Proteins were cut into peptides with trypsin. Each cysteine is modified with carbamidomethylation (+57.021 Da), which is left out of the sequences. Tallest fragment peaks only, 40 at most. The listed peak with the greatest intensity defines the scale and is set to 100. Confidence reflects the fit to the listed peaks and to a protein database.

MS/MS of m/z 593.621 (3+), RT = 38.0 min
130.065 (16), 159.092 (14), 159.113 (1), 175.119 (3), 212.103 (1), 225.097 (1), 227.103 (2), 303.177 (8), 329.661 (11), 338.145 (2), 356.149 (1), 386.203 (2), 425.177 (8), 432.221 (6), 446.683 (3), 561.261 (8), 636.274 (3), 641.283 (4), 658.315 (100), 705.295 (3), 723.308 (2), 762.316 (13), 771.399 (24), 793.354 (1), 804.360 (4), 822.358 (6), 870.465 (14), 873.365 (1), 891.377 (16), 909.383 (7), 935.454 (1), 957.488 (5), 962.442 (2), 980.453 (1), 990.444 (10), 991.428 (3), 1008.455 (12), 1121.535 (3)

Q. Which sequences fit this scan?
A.
- AEHSPNWSVLPEEQR | 0.99

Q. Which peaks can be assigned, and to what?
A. 175.119 (y1) | 303.177 (y2) | 432.221 (y3) | 561.261 (y4) | 658.315 (y5) | 329.661 (y5^2+) | 771.399 (y6) | 386.203 (y6^2+) | 870.465 (y7) | 338.145 (b3) | 425.177 (b4) | 636.274 (b6) | 822.358 (b7) | 909.383 (b8) | 1008.455 (b9) | 1121.535 (b10) | 641.283 (y5-NH3) | 891.377 (b8-H2O) | 446.683 (b8-NH3^2+) | 990.444 (b9-H2O) | 991.428 (b9-NH3) | 980.453 (a9) | 212.103 (int PN) | 225.097 (int HS) | 227.103 (int PE) | 159.092 (imm(W))

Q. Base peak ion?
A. Identity of m/z 658.315: y5 - the last 5 residues (PEEQR), charge 1+.

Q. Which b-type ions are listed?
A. b3, b4, b6, b7, b8, b9 and b10.